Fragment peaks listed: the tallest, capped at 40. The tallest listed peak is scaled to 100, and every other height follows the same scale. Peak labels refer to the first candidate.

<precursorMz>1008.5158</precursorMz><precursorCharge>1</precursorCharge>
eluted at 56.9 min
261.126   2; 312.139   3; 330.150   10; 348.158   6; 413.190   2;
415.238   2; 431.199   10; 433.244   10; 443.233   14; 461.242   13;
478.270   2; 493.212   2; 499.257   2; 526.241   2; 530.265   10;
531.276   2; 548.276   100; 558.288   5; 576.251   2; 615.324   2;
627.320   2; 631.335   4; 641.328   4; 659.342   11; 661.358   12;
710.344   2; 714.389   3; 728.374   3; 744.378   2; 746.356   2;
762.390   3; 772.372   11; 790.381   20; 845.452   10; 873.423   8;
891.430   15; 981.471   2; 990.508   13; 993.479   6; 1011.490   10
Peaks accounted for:
ion	m/z
y5	548.28
y6	661.36
y8	845.45
b2	261.13
b3	348.16
b4	461.24
b5	558.29
b6	659.34
b7	790.38
b8	891.43
y5-H2O	530.27
b4-H2O	443.23
b6-H2O	641.33
b7-H2O	772.37
b8-H2O	873.42
a4	433.24
a7	762.39
parent-H2O	990.51
internal PTM-H2O	312.14
internal PTM	330.15
internal PTMT	431.20
internal PSLPTM	627.32
y5-H2O M+1	531.28
Putative IDs:
1. YPSLPTMTV (confidence 0.99)
Mods: none; Molecular formula: C46H73N9O14S; Matched intensity: 86%; Backbone bonds with an ion: 8 of 8; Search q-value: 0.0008; Neutral mass: 1007.509 Da; Stretches of unproven order: none

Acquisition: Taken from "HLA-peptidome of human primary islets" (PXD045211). The sample was taken from Homo sapiens. Experimental condition: material: pancreatic islets; clinical group: non-diabetic donor; treatment: none (untreated); extract: HLA class I-bound peptides (W6/32 immunoprecipitation). Keep in mind that nobody digested this sample with a protease before measuring it. Note that the instrument was timsTOF SCP.